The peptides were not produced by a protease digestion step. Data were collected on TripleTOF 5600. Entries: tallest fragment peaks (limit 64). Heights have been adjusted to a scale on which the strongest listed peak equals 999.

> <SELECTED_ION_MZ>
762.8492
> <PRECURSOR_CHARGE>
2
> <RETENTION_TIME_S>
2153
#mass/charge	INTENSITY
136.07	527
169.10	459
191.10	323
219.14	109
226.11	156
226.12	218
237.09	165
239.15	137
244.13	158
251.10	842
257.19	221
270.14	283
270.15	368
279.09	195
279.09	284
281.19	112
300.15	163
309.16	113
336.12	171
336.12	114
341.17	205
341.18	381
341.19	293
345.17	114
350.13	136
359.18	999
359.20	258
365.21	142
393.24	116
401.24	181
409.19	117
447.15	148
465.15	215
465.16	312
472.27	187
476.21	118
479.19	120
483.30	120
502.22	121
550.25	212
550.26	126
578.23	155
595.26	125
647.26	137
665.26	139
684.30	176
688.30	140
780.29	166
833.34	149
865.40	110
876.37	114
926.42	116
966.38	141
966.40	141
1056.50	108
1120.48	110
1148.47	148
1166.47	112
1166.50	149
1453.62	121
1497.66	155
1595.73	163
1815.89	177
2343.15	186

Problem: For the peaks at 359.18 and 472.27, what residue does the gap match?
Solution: Taking the difference yields 113.09, in agreement with leucine or isoleucine (L/I), residue mass 113.08.

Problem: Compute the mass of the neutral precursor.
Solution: 1523.684 Da, the result of (m/z minus 1.00728) times 2.

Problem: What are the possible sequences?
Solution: DYGELSDWSLPATA
Certainty: very strong

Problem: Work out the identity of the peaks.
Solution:
136.07 imm(Y)
191.10 y2
244.13 y3-H2O
251.10 a2
279.09 b2
300.15 internal-GEL
336.12 b3
341.18 y4-H2O
350.13 internal-YGE
359.18 y4
447.15 b4-H2O
465.16 b4
472.27 y5
550.25 a5
578.23 b5
647.26 b6-H2O
780.29 b7
966.38 b8
1148.47 b10-H2O
1166.50 b10

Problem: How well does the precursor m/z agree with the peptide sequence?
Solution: The deviation from the calculated m/z of 762.8463 is +3.8 ppm.

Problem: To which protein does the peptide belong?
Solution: Interleukin-27 subunit beta (EBI3, Q14213), residues 210 to 223.

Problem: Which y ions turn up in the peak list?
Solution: y2, y4 and y5.